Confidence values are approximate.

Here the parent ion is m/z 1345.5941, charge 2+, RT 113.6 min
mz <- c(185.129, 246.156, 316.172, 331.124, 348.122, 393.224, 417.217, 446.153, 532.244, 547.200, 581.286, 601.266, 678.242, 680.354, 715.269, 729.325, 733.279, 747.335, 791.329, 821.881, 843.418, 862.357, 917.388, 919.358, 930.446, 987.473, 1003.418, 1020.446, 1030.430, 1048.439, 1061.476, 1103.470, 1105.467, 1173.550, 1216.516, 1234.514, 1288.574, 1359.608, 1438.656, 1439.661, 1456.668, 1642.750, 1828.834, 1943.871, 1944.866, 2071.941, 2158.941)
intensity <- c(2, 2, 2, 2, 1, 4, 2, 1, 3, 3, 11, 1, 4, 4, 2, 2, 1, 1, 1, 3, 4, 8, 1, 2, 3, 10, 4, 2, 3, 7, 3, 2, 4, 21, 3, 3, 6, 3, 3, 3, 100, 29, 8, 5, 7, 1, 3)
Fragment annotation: b2 at 185.129, y2 at 246.156, b3 at 316.172, DSQ internal at 331.124, MTD internal at 348.122, y3 at 393.224, b4 at 417.217, DSQD internal at 446.153, b5 at 532.244, y5 at 581.286, b6-H2O at 601.266, y6 at 680.354, b7-H2O at 729.325, b7 at 747.335, y14²⁺ at 821.881, y7 at 843.418, b8 at 862.357, y8 at 930.446, y9 at 987.473, a9 at 1020.446, b9-H2O at 1030.430, b9 at 1048.439, y10 at 1173.550, b10-H2O at 1216.516, b10 at 1234.514, y11 at 1288.574, y12 at 1359.608, y13-H2O at 1438.656, y13-H2O 13C at 1439.661, y13 at 1456.668, y14 at 1642.750, y15 at 1828.834, y16 at 1943.871, y16 13C at 1944.866, y18 at 2158.941
Call: ALMTDSQDWWPADWGSYVGMFAR (prob. 99%)
PTMs: none | Matched intensity: 91% | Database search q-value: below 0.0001 | From protein: Catalase-peroxidase (katG, A1B4Z0) | Position in protein: 73-95 | Measured neutral mass: 2689.174 Da | Order not fixed by the main ion series: A1-L2, S6-Q7, G19-M20, A22-R23

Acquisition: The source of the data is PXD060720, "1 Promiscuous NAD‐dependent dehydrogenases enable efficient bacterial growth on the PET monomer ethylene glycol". Sample from Paracoccus denitrificans SD1. Experimental condition: material: cells. Peptides were generated by digestion with trypsin. Instrument = Orbitrap Exploris 480; fragmentation = HCD.